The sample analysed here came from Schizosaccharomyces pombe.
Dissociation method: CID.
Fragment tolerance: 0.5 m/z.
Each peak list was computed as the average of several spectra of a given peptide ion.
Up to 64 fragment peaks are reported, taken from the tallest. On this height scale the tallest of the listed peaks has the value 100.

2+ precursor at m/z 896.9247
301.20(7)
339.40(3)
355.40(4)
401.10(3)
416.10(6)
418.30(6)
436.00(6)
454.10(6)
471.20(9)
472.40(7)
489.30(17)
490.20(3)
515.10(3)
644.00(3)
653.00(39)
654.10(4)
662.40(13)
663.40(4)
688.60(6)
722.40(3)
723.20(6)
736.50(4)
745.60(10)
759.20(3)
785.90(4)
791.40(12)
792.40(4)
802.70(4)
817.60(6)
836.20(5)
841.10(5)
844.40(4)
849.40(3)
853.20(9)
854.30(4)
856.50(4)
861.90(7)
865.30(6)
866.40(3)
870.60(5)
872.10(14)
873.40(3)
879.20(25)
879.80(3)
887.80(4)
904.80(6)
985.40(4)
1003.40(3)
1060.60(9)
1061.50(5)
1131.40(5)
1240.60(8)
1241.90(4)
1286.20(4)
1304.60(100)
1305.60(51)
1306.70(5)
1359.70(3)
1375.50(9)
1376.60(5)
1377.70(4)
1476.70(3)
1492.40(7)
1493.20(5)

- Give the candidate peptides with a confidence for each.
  {"STDNAPM[+15.9949]GVLEFVDGPK": 0.99}

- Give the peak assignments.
  301.20,y3
401.10,b4-NH3
416.10,y4
418.30,b4
471.20,b5-H2O
489.30,b5
490.20,b5 13C
515.10,y5
653.00,y12(2+)
662.40,y6
663.40,y6 13C
688.60,y13(2+)
745.60,y14(2+)
791.40,y7
792.40,y7 13C
853.20,y16(2+)
1060.60,y10
1061.50,y10 13C
1131.40,b11
1304.60,y12
1305.60,y12 13C
1359.70,b13-H2O
1375.50,y13
1376.60,y13 13C

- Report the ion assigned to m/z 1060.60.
  At m/z 1060.60: y10, corresponding to the last 10 residues (GVLEFVDGPK), charge 1+.

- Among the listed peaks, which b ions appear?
  b4, b5 and b11.

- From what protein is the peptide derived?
  Large ribosomal subunit protein bL17m (mrpl8, O94345), residues 107 to 123.

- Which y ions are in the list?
  y3, y4, y5, y6, y7, y10, y12, y13, y14 and y16.